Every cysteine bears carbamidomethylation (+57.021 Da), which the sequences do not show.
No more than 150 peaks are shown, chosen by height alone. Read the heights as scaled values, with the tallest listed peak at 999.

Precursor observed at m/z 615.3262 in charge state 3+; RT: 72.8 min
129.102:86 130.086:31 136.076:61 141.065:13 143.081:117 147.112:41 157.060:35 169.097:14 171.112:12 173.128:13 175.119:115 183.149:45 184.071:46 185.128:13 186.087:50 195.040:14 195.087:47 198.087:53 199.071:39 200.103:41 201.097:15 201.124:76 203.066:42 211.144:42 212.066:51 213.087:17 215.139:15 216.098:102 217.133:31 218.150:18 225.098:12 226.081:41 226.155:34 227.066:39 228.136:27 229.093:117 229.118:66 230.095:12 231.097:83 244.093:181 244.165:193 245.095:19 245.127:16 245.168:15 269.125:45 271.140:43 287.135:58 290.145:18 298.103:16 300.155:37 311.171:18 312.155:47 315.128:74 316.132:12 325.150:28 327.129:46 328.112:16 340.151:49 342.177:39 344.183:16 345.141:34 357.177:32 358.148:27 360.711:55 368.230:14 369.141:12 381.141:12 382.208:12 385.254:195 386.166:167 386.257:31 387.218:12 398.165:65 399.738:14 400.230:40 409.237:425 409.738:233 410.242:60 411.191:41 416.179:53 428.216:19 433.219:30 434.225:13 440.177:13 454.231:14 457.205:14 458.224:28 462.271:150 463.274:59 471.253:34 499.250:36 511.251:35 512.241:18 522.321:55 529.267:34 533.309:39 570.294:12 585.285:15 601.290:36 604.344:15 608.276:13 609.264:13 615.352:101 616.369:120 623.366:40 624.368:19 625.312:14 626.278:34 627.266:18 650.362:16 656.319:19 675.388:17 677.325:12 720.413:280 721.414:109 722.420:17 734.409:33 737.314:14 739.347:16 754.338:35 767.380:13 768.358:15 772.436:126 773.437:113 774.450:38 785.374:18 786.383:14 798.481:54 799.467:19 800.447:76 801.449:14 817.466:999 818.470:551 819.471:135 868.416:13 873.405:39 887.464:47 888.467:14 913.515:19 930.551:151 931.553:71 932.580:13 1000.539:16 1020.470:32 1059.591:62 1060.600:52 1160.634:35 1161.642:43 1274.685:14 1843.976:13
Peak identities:
  143.081 b2
  175.119 y1
  183.149 internal LP-CO
  185.128 internal IA
  186.087 internal AN
  198.087 internal NT-H2O
  200.103 internal AQ
  201.124 internal DI-CO
  211.144 internal LP
  213.087 internal TE-H2O
  216.098 internal NT
  229.118 internal DI
  231.097 internal TE
  244.093 internal QD
  245.095 internal QD isotope
  269.125 internal ANT-H2O
  271.140 b3
  287.135 internal ANT
  300.155 internal DIA
  315.128 internal AQD
  316.132 internal AQD isotope
  327.129 internal NTE-H2O
  344.183 internal TEL
  345.141 internal NTE
  357.177 internal QDI
  360.711 y6^2+
  368.230 y3-NH3
  369.141 b4-NH3
  385.254 y3
  386.166 b4
  386.257 y3 isotope
  400.230 y7-H2O^2+
  409.237 y7^2+
  409.738 y7^2+ isotope
  410.242 y7^2+ 2nd isotope
  416.179 internal ANTE
  428.216 internal AQDI
  433.219 internal PPTH
  434.225 internal PPTH isotope
  458.224 internal NTEL
  471.253 a5
  499.250 b5
  623.366 y5
  624.368 y5 isotope
  720.413 y6
  721.414 y6 isotope
  722.420 y6 2nd isotope
  768.358 b8-NH3
  785.374 b8
  786.383 b8 isotope
  800.447 y7-NH3
  801.449 y7-NH3 isotope
  817.466 y7
  818.470 y7 isotope
  819.471 y7 2nd isotope
  913.515 y8-NH3
  930.551 y8
  931.553 y8 isotope
  1059.591 y9
  1060.600 y9 isotope
  1160.634 y10
  1161.642 y10 isotope
  1274.685 y11
Putative peptide: AAQDIANTELPPTHPIR
Conf.: almost certain
Modifications: none
Chemical formula: C80H130N24O26
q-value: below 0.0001
Neutral mass: 1842.957 Da
Stretches of unproven order: T13-H14, P15-I16

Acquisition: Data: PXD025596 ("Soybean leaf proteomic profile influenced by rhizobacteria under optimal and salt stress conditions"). The analysed material came from Glycine max. Sample details: material: leaf; setting: growth chamber, vermiculite; time: 28 days after planting. The proteins had been digested by trypsin. Analysis was carried out on Q Exactive HF.